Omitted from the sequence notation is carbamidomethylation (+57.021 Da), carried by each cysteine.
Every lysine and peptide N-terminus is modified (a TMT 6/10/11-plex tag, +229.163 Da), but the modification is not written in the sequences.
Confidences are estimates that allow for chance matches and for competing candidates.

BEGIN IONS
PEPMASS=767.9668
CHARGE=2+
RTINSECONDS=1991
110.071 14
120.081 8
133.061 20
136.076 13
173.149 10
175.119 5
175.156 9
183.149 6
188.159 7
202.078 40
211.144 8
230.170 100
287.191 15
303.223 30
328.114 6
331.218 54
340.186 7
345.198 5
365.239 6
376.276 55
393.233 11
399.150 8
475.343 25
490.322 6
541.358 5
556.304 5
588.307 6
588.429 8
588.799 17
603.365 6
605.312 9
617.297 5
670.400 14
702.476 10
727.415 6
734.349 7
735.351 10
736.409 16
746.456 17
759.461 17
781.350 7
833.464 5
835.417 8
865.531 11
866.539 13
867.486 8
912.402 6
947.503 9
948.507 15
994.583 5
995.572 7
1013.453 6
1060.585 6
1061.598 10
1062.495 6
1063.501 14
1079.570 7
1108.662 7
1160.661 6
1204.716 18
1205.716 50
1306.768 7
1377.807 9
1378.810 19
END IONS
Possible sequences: {"TPIEYNIVK": "50%", "TPLEYNIVK": "50%"}
The I/L forms fit the peaks equally well.
Observed mass: 1533.919 Da
Peak annotations (first sequence): 136.076: immonium Y, 230.170: whole tag, 303.223: a1, 331.218: b1, 340.186: internal PIE, 376.276: y1, 475.343: y2, 541.358: b3, 588.429: y3, 617.297: internal PIEYN, 670.400: b4, 702.476: y4, 759.461: precursor-NH3++, 833.464: b5, 865.531: y5, 947.503: b6, 994.583: y6, 1060.585: b7, 1204.716: y8

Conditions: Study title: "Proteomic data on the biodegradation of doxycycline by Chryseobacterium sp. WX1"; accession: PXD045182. The sample is from Chryseobacterium sp. P567. Recorded for this sample: strain: WX1; material: cells; time: 24 h; medium: doxycycline degradation medium. Enzyme used for proteolysis: trypsin. Precursors were fragmented using HCD; instrument: Orbitrap Exploris 480.